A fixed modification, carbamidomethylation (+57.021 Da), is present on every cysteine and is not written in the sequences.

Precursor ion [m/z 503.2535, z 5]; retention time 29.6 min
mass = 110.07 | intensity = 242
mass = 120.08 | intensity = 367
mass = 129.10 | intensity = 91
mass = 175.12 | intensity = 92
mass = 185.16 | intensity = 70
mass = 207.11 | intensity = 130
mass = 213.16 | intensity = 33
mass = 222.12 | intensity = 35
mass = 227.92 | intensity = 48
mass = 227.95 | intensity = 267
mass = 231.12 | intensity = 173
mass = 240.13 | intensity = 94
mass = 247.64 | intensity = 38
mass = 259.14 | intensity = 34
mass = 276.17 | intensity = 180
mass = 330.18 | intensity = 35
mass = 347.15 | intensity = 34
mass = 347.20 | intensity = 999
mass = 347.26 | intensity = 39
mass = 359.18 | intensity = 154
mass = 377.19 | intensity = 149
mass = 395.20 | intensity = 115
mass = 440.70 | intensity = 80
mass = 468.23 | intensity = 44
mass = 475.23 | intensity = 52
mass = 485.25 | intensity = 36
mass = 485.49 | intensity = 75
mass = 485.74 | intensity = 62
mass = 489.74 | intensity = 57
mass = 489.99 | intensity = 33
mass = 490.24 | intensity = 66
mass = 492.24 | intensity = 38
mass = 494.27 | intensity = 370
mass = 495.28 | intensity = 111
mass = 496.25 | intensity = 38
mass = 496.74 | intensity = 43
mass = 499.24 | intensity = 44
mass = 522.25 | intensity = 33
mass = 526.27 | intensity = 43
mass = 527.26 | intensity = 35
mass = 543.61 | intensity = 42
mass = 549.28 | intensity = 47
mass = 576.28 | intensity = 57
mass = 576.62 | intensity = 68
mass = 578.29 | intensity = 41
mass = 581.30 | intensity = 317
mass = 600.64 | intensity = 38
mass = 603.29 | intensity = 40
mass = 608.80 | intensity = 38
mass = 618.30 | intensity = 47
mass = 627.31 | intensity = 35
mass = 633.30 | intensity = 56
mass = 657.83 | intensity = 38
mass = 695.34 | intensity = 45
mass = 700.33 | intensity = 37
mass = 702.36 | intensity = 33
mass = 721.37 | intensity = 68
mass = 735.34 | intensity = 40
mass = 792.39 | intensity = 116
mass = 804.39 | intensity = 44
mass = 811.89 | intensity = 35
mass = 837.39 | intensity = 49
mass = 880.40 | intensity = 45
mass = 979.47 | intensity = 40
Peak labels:
m/z 175.12: y1
m/z 276.17: y2
m/z 347.20: y3
m/z 494.27: y4
m/z 247.64: y4++
m/z 581.30: y5
m/z 695.34: y6
m/z 395.20: b3
m/z 549.28: b5
m/z 499.24: b9++
m/z 259.14: y2-NH3
m/z 330.18: y3-NH3
m/z 735.34: y7-NH3
m/z 700.33: y13-NH3++
m/z 240.13: b2-H2O
m/z 377.19: b3-H2O
m/z 475.23: b4-NH3
m/z 618.30: b6-H2O
m/z 880.40: b8-H2O
m/z 440.70: b8-H2O++
m/z 979.47: b9-H2O
m/z 490.24: b9-H2O++
m/z 657.83: b12-H2O++
m/z 110.07: imm(H)
m/z 120.08: imm(F)
Suggested sequence: EKHPGSFDVVHVKDANGNSFATR, probability 90%
PTMs: none; Chemical formula: C109H166N34O35; Precursor error: +2.2 ppm; Intensity explained: 59%; Bond coverage: 9 of 22; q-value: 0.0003; Measured neutral mass: 2511.231 Da

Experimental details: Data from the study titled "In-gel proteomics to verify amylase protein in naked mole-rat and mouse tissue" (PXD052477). Organisms in this study: Mus musculus and Heterocephalus glaber. Experimental condition: extract: in-gel tryptic digest. Digestion: trypsin. MS2 spectra: HCD, acquired on Orbitrap Exploris 480.